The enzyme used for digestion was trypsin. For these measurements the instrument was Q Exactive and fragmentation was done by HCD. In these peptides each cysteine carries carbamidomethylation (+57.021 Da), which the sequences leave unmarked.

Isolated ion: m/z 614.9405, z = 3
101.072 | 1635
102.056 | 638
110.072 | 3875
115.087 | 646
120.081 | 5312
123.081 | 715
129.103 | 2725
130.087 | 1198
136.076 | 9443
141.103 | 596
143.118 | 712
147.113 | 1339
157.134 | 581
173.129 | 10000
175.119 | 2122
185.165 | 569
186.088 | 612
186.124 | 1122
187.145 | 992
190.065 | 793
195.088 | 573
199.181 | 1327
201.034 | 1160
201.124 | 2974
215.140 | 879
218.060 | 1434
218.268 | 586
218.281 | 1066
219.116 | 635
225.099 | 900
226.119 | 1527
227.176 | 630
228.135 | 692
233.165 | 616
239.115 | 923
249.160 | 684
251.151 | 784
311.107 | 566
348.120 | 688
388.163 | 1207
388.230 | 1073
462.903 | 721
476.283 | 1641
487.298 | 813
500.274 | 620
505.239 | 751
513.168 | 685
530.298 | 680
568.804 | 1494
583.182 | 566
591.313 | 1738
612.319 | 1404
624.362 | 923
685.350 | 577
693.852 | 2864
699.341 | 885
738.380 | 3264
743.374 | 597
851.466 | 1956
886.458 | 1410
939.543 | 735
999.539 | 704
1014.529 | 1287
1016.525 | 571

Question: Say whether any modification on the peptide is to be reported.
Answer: Yes. Reportable: oxidation on M6 and a diglycine remnant of ubiquitin on K12.

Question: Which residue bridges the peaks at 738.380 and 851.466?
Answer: Measured gap 113.086 versus residue mass 113.084: a match to leucine or isoleucine (L/I).

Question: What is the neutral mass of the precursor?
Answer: 1841.800 Da, found by subtracting 1.00728 from the m/z and multiplying the difference by 3.

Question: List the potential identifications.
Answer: GCDSYM[Oxidation]VYLFDK[GG]SK (very strong, 99%)

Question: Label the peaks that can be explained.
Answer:
- 147.113: y(1)
- 476.283: y(3)
- 591.313: y(4)
- 738.380: y(5)
- 851.466: y(6)
- 1014.529: y(7)
- 218.060: b(2)
- 583.182: b(5)
- 129.103: y(1)-H2O
- 130.087: y(1)-NH3
- 190.065: a(2)
- 505.239: int. FDK[GG]
- 513.168: int. DSYM[Oxidation]
- 120.081: Imm-F
- 136.076: Imm-Y

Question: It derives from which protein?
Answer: Inhibitor of nuclear factor kappa-B kinase subunit alpha (CHUK, O15111), residues 378 to 391.

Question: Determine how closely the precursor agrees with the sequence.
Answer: Error +1.8 ppm vs. calculated m/z 614.9394.